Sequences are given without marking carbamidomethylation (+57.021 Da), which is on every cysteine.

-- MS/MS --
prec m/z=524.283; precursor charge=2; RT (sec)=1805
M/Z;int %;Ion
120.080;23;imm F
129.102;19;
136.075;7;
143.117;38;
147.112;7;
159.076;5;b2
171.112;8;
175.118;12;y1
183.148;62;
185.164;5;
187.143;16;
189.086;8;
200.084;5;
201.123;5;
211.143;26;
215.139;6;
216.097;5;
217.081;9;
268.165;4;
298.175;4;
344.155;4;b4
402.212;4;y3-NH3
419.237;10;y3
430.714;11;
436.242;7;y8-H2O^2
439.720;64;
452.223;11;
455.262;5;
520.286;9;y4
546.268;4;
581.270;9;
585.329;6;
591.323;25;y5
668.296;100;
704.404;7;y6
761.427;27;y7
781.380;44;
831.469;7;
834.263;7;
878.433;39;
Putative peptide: ASQGIATPFR
Probability correct: 99%
Modified residues: none; Elemental formula: C46H74N14O14; Calculated mass: 1046.5509 Da; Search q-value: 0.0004; Taxon: Caenorhabditis elegans; Measured neutral mass: 1046.551 Da

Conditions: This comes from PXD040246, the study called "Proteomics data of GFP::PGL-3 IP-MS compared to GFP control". The sample analysed here came from Caenorhabditis elegans. Conditions of this sample: material: embryos; treatment: heat stress (26 °C); extract: GFP-Trap immunoprecipitation. The proteins underwent trypsin digestion. MS2 spectra: HCD, acquired on Orbitrap Exploris 480.